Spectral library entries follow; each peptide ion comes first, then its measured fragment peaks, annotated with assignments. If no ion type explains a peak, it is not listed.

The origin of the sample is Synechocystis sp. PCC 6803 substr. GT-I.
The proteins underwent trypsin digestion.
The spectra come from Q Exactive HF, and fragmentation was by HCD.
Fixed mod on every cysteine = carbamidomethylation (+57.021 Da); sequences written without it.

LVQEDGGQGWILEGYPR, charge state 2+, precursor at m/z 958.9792
136.08 58 immonium Y
175.12 137 y1
185.16 437 a2
213.16 293 b2
228.13 83 VQ internal
230.11 68 QE-28 internal
240.10 53 QE-18 internal
255.15 94 y2-17
258.11 240 QE internal
272.17 682 y2
341.22 306 b3
355.12 100 QED-18 internal
357.17 45 VQE internal
373.14 205 QED internal
435.24 118 y3
470.26 103 b4
472.20 53 VQED internal
492.26 769 y4
585.29 75 b5
621.30 527 y5
734.38 766 y6
827.39 58 b8
843.90 388 y15-18^2+
847.47 607 y7
852.90 64 y15^2+
884.41 59 b9
1033.55 276 y8
1070.49 69 b10
1090.57 999 y9
1183.57 67 b11
1201.60 68 y10-17
1218.63 241 y10
1275.65 299 y11
1315.64 86 y12-17
1332.67 679 y12
1430.68 57 y13-17
1447.70 649 y13
1558.72 88 y14-18
1576.74 580 y14
1687.78 132 y15-17
1704.80 179 y15
Estimated confidence: 99%

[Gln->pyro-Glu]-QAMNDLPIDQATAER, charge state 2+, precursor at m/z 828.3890
175.12 61 y1
183.15 26 LP-28 internal
211.14 18 LP internal
230.08 65 ND internal
246.09 41 MN internal
302.13 22 TAE internal
314.12 100 b3
326.17 16 DLP internal
343.16 22 NDL internal
361.12 113 MND internal
375.20 42 y3
400.17 20 a4
428.16 50 b4
454.23 19 PIDQ internal
476.25 40 y4
500.76 61 y9^2+
525.18 19 b5-18
525.27 13 PIDQA internal
526.16 97 b5-17
543.19 567 b5
547.28 43 y5
557.30 14 y10^2+
656.27 21 b6
658.32 12 y6-17
675.34 95 y6
790.37 117 y7
903.45 43 y8
982.50 33 y9-18
983.49 27 y9-17
1000.51 999 y9
1113.59 60 y10
1228.62 32 y11
Estimated confidence: 99%